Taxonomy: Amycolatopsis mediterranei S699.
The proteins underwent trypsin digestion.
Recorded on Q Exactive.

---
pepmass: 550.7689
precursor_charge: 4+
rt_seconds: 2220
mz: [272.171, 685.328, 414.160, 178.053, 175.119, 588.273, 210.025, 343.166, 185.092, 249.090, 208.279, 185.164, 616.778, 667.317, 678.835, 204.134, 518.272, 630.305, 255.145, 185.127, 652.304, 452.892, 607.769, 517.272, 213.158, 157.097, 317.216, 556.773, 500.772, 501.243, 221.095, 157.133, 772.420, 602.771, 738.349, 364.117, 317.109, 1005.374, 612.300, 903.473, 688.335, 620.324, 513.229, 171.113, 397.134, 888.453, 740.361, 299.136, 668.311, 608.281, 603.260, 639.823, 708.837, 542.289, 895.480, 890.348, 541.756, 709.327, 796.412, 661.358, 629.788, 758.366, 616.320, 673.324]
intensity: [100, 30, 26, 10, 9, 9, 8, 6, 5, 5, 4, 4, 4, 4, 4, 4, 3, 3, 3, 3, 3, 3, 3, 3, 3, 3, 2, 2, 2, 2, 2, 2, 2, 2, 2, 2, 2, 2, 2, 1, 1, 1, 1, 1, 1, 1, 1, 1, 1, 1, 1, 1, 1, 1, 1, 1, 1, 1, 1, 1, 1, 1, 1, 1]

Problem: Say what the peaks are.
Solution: y1 at 175.12, y2 at 272.17, y4 at 501.24, y5 at 588.27, y6 at 685.33, y6 2+ at 343.17, b2 at 249.09, b3 at 364.12, b8 at 890.35, b9 at 1005.37, b11 2+ at 616.78, b12 2+ at 673.32, b13 2+ at 708.84, b14 2+ at 758.37, y2-NH3 at 255.15, y6-H2O at 667.32, y6-NH3 at 668.31, b2-CH4SO at 185.09, b11-H2O 2+ at 607.77, a2 at 221.10, internal IA-CO at 157.13, internal AV at 171.11, internal IA at 185.13, internal VI-CO at 185.16, internal VI at 213.16, internal PSN at 299.14, internal SND at 317.11, internal PSND at 414.16

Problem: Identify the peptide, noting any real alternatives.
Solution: M[Oxidation]TDEKGPDDKVIAVPSNDPR (prob. 0.99)

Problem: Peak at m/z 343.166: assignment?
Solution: m/z 343.166 is y6 2+: the last 6 residues (PSNDPR), charge 2+.

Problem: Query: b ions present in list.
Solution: b2, b3, b8, b9, b11, b12, b13 and b14.

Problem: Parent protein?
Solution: Inorganic pyrophosphatase (ppa, A0A9R0P6W8), residues 82 to 101.